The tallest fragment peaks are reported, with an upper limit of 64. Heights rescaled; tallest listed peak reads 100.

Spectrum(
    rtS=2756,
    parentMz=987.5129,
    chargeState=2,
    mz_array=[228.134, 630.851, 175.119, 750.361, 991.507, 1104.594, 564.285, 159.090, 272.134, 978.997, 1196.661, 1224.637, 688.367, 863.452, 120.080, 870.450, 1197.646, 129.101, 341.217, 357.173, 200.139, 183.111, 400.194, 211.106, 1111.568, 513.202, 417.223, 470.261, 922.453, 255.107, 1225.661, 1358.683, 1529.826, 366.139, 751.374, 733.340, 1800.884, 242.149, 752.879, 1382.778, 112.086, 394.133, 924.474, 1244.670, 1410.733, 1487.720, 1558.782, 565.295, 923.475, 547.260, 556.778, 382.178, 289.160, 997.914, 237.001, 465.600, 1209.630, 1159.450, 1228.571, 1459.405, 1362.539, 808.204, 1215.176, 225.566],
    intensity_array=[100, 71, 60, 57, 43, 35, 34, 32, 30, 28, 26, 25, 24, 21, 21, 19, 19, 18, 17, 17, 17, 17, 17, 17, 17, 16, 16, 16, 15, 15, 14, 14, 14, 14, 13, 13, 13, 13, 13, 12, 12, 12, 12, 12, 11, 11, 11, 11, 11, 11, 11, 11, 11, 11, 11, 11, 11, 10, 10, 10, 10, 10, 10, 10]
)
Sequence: LNLEEDRIQIWFQNR (prob. 99%)
PTMs: none
Molecular formula: C88H136N26O26
Precursor mass error: -0.3 ppm
Backbone bonds with an ion: 13 of 14
Observed mass: 1973.011 Da
Ions assigned:
- 112.086: Imm-R-NH3
- 120.080: Imm-F
- 159.090: Imm-W
- 175.119: y1
- 200.139: a2
- 211.106: b2-NH3
- 228.134: b2
- 242.149: int IQ
- 272.134: y2-NH3
- 289.160: y2
- 341.217: b3
- 357.173: int NLE
- 400.194: y3-NH3
- 417.223: y3
- 470.261: b4
- 547.260: y4-NH3
- 564.285: y4
- 630.851: y9++
- 688.367: y10++
- 733.340: y5-NH3
- 750.361: y5
- 752.879: y11++
- 863.452: y6
- 922.453: y14-NH3++
- 978.997: p-NH3++
- 991.507: y7
- 1104.594: y8
- 1111.568: b9
- 1196.661: a10
- 1224.637: b10
- 1358.683: y10-NH3
- 1410.733: b11
- 1487.720: y11-NH3

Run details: Fragmentation was carried out by HCD. Sample: chemically synthesised peptides.